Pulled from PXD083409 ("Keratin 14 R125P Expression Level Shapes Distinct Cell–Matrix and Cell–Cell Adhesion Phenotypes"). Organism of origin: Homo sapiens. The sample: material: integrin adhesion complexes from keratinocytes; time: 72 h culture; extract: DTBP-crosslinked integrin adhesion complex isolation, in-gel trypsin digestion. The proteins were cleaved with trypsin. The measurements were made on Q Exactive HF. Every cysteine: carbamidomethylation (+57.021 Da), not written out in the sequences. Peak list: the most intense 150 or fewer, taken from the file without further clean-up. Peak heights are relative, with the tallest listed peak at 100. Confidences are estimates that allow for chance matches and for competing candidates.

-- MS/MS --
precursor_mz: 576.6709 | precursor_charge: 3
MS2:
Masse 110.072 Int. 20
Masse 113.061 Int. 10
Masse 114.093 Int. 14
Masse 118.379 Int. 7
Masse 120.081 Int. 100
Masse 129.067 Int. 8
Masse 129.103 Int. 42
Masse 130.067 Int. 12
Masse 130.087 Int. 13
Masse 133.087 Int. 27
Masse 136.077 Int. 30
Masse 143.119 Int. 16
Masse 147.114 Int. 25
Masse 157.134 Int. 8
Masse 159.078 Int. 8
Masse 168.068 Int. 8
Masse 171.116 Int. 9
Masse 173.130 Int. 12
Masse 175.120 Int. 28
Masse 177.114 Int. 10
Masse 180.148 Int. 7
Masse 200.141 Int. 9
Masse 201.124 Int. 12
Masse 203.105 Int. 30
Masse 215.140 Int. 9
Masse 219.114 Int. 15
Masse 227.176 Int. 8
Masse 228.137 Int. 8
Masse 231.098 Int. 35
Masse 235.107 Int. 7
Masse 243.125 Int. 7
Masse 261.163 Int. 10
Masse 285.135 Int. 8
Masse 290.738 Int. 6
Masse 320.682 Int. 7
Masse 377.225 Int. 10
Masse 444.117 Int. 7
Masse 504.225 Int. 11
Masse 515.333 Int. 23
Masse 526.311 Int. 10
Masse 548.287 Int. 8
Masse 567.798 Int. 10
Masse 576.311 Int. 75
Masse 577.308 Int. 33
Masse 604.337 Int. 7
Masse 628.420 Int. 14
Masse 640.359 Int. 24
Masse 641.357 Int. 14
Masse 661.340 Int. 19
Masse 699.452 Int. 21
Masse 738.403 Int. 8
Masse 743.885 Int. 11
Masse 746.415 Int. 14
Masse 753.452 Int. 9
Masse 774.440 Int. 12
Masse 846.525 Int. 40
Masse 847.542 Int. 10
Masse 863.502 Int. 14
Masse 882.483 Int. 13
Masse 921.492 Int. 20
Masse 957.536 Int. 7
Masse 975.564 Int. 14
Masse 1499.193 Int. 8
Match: QRLQNLEFALNLLR
Probability: 99%
Also possible: none found
Molecular formula: C77H130N24O21; Precursor mass error: +3.8 ppm; Share of listed intensity explained: 31%; Bond coverage: 8 of 13; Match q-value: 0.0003; Protein match: Periplakin (PPL, O60437); Protein positions: 855-868; Taxon: Homo sapiens; Observed mass: 1726.991 Da; Order taken from the database: Q1-Q4, N11-L13
Assignments:
y1	175.12
y4	515.33
y5	628.42
y6	699.45
y7	846.53
y8	975.56
b4	526.31
b5	640.36
b5^2+	320.68
b6	753.45
b6^2+	377.23
b7	882.48
imm(F)	120.08
b5 M+1	641.36